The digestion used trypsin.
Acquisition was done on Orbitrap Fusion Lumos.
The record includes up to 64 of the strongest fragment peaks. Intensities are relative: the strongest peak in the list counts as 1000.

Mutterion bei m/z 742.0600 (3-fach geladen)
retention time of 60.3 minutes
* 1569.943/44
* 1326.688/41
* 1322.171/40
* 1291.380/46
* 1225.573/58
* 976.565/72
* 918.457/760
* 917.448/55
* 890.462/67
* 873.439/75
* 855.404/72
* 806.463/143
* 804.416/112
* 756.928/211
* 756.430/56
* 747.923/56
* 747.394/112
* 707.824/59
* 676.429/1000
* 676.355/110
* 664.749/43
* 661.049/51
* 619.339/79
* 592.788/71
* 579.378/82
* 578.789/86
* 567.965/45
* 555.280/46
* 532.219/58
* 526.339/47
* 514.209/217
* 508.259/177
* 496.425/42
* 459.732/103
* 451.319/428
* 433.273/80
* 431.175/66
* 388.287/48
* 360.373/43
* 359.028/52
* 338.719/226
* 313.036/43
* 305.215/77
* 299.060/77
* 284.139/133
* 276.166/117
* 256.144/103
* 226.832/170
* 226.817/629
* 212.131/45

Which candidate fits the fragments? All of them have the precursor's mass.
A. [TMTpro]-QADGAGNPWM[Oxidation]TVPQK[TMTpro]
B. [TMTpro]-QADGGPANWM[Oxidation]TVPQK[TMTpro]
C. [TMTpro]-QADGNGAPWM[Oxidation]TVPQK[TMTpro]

Select A ([TMTpro]-QADGAGNPWM[Oxidation]TVPQK[TMTpro]).

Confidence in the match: firm
Marked peaks:
256.144  internal PW-CO
284.139  internal PW
305.215  intact tag
338.719  y3(2+)
431.175  internal PWM[Oxidation]
433.273  b1
451.319  y1
532.219  internal PWM[Oxidation]T
579.378  y2
619.339  b3
676.355  b4
676.429  y3
747.394  b5
804.416  b6
890.462  a7
918.457  b7